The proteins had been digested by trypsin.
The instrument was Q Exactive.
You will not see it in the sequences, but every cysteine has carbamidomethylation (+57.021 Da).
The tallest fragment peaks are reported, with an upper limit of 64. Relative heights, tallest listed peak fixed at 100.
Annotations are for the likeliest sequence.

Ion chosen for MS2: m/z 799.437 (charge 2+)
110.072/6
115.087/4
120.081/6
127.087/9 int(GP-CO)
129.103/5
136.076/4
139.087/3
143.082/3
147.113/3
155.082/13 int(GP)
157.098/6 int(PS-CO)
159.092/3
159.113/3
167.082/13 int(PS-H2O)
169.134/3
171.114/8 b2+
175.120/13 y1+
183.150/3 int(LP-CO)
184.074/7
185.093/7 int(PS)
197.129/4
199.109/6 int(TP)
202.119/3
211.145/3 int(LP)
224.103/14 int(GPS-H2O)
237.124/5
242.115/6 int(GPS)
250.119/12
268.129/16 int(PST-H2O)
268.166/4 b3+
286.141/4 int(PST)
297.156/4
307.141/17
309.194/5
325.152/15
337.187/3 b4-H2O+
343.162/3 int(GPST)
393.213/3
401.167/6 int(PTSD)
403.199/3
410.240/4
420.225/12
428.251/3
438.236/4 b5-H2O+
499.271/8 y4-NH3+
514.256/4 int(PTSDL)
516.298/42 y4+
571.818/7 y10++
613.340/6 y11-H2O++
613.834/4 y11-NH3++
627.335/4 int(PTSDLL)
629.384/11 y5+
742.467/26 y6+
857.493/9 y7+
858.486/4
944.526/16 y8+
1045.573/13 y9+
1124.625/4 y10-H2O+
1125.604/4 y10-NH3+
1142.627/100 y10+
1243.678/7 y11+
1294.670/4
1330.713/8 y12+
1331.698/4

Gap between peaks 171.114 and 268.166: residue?
The difference is 97.052, which corresponds to proline (P), residue mass 97.053.

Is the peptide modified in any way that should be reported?
No modifications to list.

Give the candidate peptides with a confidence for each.
IGPSTPTSDLLPMLR (near certain, 99%)

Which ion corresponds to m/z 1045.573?
m/z 1045.573, ion y9+, the last 9 residues (TSDLLPMLR), charge 1+.

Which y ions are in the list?
y1, y4, y5, y6, y7, y8, y9, y10, y11 and y12.

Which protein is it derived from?
Phospho-2-dehydro-3-deoxyheptonate aldolase (aro-8, P80576), residues 309 to 323.